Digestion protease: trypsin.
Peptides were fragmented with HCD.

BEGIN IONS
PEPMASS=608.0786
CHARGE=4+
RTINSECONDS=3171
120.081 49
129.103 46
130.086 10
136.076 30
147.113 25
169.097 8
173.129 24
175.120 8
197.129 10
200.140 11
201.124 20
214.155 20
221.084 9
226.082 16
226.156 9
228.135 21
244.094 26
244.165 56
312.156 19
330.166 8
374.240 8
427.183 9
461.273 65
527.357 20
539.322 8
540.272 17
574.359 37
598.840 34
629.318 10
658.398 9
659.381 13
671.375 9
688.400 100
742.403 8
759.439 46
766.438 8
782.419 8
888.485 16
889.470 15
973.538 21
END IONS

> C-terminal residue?
Lysine [K].

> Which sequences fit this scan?
ISELDAFLKEPALNEANLSNLK
Conf.: 99%
Alternatives: none found

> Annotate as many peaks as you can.
120.081 immonium F, 129.103 y1-H2O+, 130.086 y1-NH3+, 147.113 y1+, 169.097 int. PA, 173.129 a2+, 200.140 int. LN-CO, 201.124 b2+, 226.082 int. NE-H2O, 228.135 int. LN, 244.094 int. NE, 312.156 b3-H2O+, 330.166 b3+, 374.240 y3+, 461.273 y4+, 540.272 b5-H2O+, 574.359 y5+, 629.318 b6+, 671.375 y6-NH3+, 688.400 y6+, 742.403 y7-NH3+, 759.439 y7+, 888.485 y8+, 889.470 b8+

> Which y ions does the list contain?
y1, y3, y4, y5, y6, y7 and y8.